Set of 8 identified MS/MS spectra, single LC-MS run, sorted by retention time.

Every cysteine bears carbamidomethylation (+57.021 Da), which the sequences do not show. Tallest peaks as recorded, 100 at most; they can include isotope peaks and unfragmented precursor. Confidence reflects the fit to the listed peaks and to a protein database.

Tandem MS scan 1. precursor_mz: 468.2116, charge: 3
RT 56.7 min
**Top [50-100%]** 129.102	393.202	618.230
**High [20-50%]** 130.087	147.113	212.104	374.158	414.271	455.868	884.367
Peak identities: y1 +K = 147.113; y4 +PAV = 414.271; y7++ +PNC = 393.202; b3 +RGC = 374.158; b5 +ED = 618.230; y1-H2O = 129.102; y1-NH3 = 130.087; internal PN = 212.104
Peptide call: RGCEDPNCPAVK 0.90
Monoisotopic mass: 1401.6129 Da | Source protein: Rap-GAP domain-containing protein (sipa-1, H2L2C2)

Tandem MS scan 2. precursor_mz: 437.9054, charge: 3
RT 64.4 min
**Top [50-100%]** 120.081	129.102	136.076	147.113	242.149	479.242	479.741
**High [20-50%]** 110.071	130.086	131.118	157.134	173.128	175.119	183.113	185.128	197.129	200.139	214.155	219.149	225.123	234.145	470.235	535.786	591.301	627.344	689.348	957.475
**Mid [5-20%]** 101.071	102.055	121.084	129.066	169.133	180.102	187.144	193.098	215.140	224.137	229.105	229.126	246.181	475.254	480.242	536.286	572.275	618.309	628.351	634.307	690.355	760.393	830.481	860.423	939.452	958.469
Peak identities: y1 +K = 147.113; y2 +S = 234.145; y5 +GPS = 475.254; y8 +NRD = 860.423; y9 +P = 957.475; y9++ = 479.242; y10++ +I = 535.786; b2 +IQ = 242.149; y1-H2O = 129.102; y1-NH3 = 130.086; y5-H2O++ = 229.126; y9-H2O++ = 470.235; y11-NH3++ = 591.301; b2-H2O = 224.137; b2-NH3 = 225.123; a2 = 214.155; Imm-Q = 101.071; y9++ 13C = 479.741; y9++ 13C2 = 480.242; y10++ 13C = 536.286
Peptide call: IQIPNRDGPSSK 0.99
Monoisotopic mass: 1310.6943 Da | Source protein: K Homology domain-containing protein (vgln-1, Q17832)

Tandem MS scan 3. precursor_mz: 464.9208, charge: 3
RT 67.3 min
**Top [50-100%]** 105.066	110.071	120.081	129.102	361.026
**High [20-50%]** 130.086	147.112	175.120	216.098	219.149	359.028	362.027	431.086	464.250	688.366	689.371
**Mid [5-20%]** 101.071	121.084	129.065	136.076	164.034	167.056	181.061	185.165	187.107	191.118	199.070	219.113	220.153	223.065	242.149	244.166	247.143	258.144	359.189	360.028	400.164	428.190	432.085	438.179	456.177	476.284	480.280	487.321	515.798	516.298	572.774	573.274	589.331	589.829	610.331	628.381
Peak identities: y1 +K = 147.112; y4 +VLQ = 487.321; y4++ = 244.166; y8++ = 480.280; y9++ +A = 515.798; y10++ +F = 589.331; b2 +SQ = 216.098; y1-H2O = 129.102; y1-NH3 = 130.086; y2-NH3 = 258.144; b2-NH3 = 199.070; Imm-Q = 101.071; Imm-F = 120.081; Imm-F 13C = 121.084; y9++ 13C = 516.298; y10++ 13C = 589.829
Peptide call: SQFATDKQVLQK 0.90
Monoisotopic mass: 1391.7409 Da | Source protein: Glutamine synthetase (gln-3, Q9U307)

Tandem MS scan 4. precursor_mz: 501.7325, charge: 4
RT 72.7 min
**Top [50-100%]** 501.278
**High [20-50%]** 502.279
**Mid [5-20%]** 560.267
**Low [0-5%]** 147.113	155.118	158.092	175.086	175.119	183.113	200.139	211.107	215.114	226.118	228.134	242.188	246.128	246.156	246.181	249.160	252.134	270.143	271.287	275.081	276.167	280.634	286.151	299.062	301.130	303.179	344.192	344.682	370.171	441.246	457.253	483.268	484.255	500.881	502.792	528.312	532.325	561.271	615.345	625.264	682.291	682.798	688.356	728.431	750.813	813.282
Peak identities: y1 +R = 175.119; y2 +Q = 303.179; y4 +PC = 560.267; y4++ = 280.634; y5 +K = 688.356; y5++ = 344.682; y11++ = 682.291; y12++ +H = 750.813; b2 +IN = 228.134; y1-NH3 = 158.092; y2-NH3 = 286.151; b2-NH3 = 211.107; b6-NH3++ = 370.171; a2 = 200.139; y4 13C = 561.271; y11++ 13C = 682.798
Peptide call: INIYHDCDDGIKPCQR 0.85 / LNIYHDCDDGLKPCQR 0.05
Leucine and isoleucine cannot be told apart here.
Monoisotopic mass: 2002.8989 Da

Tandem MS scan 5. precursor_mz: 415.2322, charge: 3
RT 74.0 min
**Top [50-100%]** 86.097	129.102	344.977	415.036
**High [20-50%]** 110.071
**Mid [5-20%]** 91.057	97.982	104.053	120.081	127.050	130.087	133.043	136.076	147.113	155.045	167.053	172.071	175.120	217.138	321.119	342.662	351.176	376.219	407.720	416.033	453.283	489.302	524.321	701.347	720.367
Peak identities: y1 +K = 147.113; y4 +GAT = 376.219; y5 +I = 489.302; y7 +CA = 720.367; b5 = 453.283; b6 +A = 524.321; y1-H2O = 129.102; y1-NH3 = 130.087; Imm-L/I = 86.097; Imm-C(cam) = 133.043
Peptide call: KGGPIACAIGATK 0.90
Monoisotopic mass: 1242.6754 Da | Source protein: cathepsin X (cpz-2, P92005)

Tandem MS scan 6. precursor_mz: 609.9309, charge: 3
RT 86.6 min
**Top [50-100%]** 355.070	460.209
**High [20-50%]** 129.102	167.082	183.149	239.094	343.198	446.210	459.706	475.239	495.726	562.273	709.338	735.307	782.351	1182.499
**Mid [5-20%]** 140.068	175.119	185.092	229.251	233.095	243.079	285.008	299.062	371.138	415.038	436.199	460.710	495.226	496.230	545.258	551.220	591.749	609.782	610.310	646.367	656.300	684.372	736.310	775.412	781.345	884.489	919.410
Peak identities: y1 +R = 175.119; y4 +GGW = 475.239; y5 +S = 562.273; y6 +F = 709.338; y10 = 1182.499; y10++ = 591.749; b2-H2O = 243.079; b3-H2O = 371.138; b9-H2O++ = 551.220; a2 = 233.095
Peptide call: EMQEKPCTDFSGGWR 0.90
Monoisotopic mass: 1826.7716 Da | Source protein: ABC transporter domain-containing protein (abcf-1, Q19554)

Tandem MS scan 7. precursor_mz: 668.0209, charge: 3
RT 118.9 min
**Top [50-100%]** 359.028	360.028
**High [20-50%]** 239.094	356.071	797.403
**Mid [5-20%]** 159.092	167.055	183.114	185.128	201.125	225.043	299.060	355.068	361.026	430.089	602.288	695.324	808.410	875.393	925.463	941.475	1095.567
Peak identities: y7 = 797.403; y8 +Q = 925.463; y10 +GL = 1095.567; b6 = 695.324; b7 +L = 808.410
Peptide call: QHNFPALVGLQYATESVK 0.90
Monoisotopic mass: 2001.0320 Da | Source protein: ATP synthase mitochondrial F1 complex assembly factor 2 (CELE_Y116A8C.27, Q9U2U3)

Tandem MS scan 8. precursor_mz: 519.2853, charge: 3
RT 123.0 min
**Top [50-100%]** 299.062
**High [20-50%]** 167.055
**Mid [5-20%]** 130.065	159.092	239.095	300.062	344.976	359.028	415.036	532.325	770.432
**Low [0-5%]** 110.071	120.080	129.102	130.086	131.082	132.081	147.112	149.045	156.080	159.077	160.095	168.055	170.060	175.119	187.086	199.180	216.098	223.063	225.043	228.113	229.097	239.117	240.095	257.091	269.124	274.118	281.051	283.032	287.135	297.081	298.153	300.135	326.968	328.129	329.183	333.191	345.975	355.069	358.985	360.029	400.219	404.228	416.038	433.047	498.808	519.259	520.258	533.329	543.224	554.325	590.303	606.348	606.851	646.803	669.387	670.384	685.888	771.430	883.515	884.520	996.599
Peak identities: y1 +R = 175.119; y4 +PFL = 532.325; y5 +H = 669.387; y6 +T = 770.432; y7 +L = 883.515; y8 +L = 996.599; y8++ = 498.808; y10++ +SQ = 606.348; b2 +WS = 274.118; y9-NH3++ = 554.325; b5-NH3 = 543.224; Imm-H = 110.071; Imm-F = 120.080; Imm-W = 159.092; Imm-W 13C = 160.095; y4 13C = 533.329; y10++ 13C = 606.851; y6 13C = 771.430; y7 13C = 884.520
Peptide call: WSASQLLTHPFLR 0.90
Monoisotopic mass: 1554.8307 Da | Source protein: Serine/threonine-protein kinase pak-1 (pak-1, Q17850)

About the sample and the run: Organism: Caenorhabditis elegans. The study asks how C. elegans encodes a learned salt concentration, and seeks neuronal targets of the kinase PKC-1. Neuron-specific proteins were biotinylated by pan-neuronal TurboID and enriched with streptavidin. Total and phosphopeptide profiles were then compared between pkc-1 loss-of-function mutants and worms expressing gain-of-function pkc-1 pan-neuronally, in triplicate. Conditions of this sample: material: whole animals, neuronal proteins labelled by TurboID; genotype: pkc-1(nj3) loss of function; pan-neuronal TurboID; time: young adult; extract: streptavidin-enriched proteins, total peptides. The protease here was trypsin. Acquisition details: instrument Q Exactive HF, fragmentation HCD.